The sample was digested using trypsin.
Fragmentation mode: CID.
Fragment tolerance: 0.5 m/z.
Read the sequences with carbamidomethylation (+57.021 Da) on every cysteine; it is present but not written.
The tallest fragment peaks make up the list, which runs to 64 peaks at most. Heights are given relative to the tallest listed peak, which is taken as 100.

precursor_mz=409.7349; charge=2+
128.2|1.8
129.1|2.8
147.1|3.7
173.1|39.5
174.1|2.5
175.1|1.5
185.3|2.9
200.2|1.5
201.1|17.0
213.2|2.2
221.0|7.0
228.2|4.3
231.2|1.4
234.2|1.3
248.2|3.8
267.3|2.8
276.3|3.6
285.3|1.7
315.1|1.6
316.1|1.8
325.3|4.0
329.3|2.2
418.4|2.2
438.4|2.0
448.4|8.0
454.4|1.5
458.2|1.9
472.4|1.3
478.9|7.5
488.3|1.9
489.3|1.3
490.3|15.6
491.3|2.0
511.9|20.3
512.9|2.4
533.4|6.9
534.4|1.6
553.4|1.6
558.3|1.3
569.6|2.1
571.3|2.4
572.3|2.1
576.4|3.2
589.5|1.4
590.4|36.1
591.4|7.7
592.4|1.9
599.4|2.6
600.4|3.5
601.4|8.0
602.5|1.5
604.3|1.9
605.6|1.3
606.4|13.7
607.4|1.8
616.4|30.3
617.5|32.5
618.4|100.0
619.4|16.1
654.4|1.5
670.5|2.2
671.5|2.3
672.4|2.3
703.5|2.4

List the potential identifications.
SLQELTK - very high, 98%

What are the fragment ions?
129.1 = y(1)-H2O | 147.1 = y(1) | 173.1 = a(2) | 201.1 = b(2) | 248.2 = y(2) | 329.3 = b(3) | 490.3 = y(4) | 491.3 = y(4) isotope | 571.3 = b(5) | 600.4 = y(5)-H2O | 601.4 = y(5)-NH3 | 602.5 = y(5)-NH3 isotope | 618.4 = y(5) | 619.4 = y(5) isotope | 672.4 = b(6)

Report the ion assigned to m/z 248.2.
m/z 248.2 is assigned as y(2), that is, the last 2 residues (TK), charge 1+.

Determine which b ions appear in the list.
b2, b3, b5 and b6.